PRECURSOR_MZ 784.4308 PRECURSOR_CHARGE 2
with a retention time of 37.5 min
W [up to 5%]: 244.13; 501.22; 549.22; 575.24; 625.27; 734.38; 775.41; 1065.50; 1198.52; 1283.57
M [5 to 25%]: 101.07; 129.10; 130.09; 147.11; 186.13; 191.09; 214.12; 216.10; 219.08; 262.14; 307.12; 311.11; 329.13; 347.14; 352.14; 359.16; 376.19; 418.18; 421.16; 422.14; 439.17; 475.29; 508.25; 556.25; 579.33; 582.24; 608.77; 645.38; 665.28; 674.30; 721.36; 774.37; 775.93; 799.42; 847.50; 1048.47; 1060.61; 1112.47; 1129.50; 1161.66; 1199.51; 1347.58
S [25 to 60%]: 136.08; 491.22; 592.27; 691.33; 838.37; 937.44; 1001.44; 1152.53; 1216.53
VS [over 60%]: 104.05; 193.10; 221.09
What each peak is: 147.11 is y1 +K; 475.29 is y4 +SQI; 847.50 is y8; 1060.61 is y10 +NV; 1161.66 is y11 +T; 645.38 is y12 2+ +K; 721.36 is b6; 129.10 is y1-H2O; 130.09 is y1-NH3; 491.22 is b4-NH3; 101.07 is imm. Q; 136.08 is imm. Y
Proposed sequence: YDKTNVTATVSQIK (90%)
Bond coverage: 6 of 13 | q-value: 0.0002
Looks chimeric with: GYMSQYM[Oxidation]VTDNDK/2 at m/z 784.33, with 221.09 is b2; 262.14 is y2; 352.14 is b3; 376.19 is y3; 439.17 is b4; 592.27 is y5; 691.33 is y6; 838.37 is y7; 1001.44 is y8; 1129.50 is y9; 1216.53 is y10; 1347.58 is y11

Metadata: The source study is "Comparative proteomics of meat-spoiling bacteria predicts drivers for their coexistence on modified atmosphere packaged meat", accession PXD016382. Conditions of this sample: material: bacterial cells; medium: meat simulation medium; time: exponential growth phase. Protein digestion was performed with trypsin. Fragment spectra were generated by HCD and measured on Q Exactive HF-X.